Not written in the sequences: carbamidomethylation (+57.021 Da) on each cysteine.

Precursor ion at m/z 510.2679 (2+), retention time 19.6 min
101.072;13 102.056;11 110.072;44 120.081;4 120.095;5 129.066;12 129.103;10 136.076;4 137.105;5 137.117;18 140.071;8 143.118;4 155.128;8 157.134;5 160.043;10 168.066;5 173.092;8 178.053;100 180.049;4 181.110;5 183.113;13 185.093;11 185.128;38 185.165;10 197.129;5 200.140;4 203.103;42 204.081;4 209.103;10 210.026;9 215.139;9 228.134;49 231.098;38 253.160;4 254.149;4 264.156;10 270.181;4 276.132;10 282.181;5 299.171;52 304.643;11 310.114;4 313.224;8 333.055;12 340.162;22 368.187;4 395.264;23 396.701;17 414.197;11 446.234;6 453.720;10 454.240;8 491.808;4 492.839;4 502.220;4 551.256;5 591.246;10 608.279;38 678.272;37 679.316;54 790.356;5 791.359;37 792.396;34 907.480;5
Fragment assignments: 101.07: a2; 110.07: imm H; 129.07: b2; 185.13: y1; 200.14: a3; 228.13: b3; 270.18: internal GVL; 299.17: y2; 304.64: y5^2+; 310.11: internal GHD; 340.16: y6^2+; 396.70: y7^2+; 414.20: y3; 446.23: y8^2+; 551.26: y4; 591.25: y5-NH3; 608.28: y5; 679.32: y6; 792.40: y7
Potential peptides: {"AGVLAGHDNR[Label:13C(6)15N(4)]": 0.99}
Modified residues: a heavy SILAC label on R10
Molecular formula: C35[13C]6H68N12[15N]4O14
Calculated monoisotopic mass: 1018.5184 Da
Matched intensity: 43%
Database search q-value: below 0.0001
Measured neutral mass: 1018.521 Da
Order taken from the database: A1-G2

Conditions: Recorded for this sample: organism: Homo sapiens; hepatitis C virus; strain: Huh7.5; material: cell lysate streptavidin pull-down; extract: biotinylated proteins, streptavidin enrichment, in-gel trypsin digest. The proteins had been digested by trypsin. Spectra were recorded on Q Exactive using HCD fragmentation.